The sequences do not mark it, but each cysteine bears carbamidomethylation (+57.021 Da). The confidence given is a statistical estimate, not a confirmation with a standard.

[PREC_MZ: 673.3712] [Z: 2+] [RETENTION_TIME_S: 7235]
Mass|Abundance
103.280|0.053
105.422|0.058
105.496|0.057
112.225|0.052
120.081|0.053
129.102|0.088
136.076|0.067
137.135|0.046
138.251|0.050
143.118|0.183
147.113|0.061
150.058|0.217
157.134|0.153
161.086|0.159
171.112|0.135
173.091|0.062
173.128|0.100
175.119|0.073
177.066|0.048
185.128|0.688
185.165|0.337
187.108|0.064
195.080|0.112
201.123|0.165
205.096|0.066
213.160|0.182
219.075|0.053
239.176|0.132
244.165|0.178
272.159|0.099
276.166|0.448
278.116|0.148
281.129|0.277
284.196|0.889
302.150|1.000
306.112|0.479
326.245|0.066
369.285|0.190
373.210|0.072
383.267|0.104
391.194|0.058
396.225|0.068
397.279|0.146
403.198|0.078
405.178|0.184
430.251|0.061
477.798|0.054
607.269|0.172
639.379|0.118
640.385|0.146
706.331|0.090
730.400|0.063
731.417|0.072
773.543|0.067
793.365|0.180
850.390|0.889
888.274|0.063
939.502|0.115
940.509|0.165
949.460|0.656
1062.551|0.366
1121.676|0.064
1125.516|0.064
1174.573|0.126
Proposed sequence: IAVIVGSVTDDTR
Reliability: 0.99
Modifications: none
Formula: C57H100N16O21
Calculated monoisotopic mass: 1344.7249 Da
Mass error: +2.2 ppm
Intensity explained: 54%
Bonds covered: 10 of 12
From protein: Large ribosomal subunit protein uL15/eL18 domain-containing protein (LOC112286733, A9S3J2)
Residues: 78-90
Measured neutral mass: 1344.728 Da
Order taken from the database: I1-A2, T9-D10
Assigned peaks:
| m/z | ion |
|---|---|
| 143.12 | internal-AV-28 |
| 157.13 | a2 |
| 171.11 | internal-AV |
| 173.13 | internal-VT-28 |
| 175.12 | y1 |
| 185.13 | b2 |
| 185.17 | internal-VI-28 |
| 187.11 | internal-SV |
| 201.12 | internal-VT |
| 213.16 | internal-VI |
| 276.17 | y2 |
| 284.20 | b3 |
| 369.29 | a4 |
| 383.27 | internal-AVIV |
| 391.19 | y3 |
| 397.28 | b4 |
| 607.27 | y5 |
| 706.33 | y6 |
| 793.37 | y7 |
| 850.39 | y8 |
| 949.46 | y9 |
| 1062.55 | y10 |

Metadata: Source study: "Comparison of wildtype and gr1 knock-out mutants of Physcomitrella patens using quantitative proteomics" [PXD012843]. The sample was sourced from Physcomitrium patens. Conditions of this sample: material: protonema; treatment: low light; mixed genotypes: wild type background (plastid roGFP2 sensor line) and gr1 knockout. The sample was digested using trypsin. Fragment spectra were generated by HCD and measured on Q Exactive.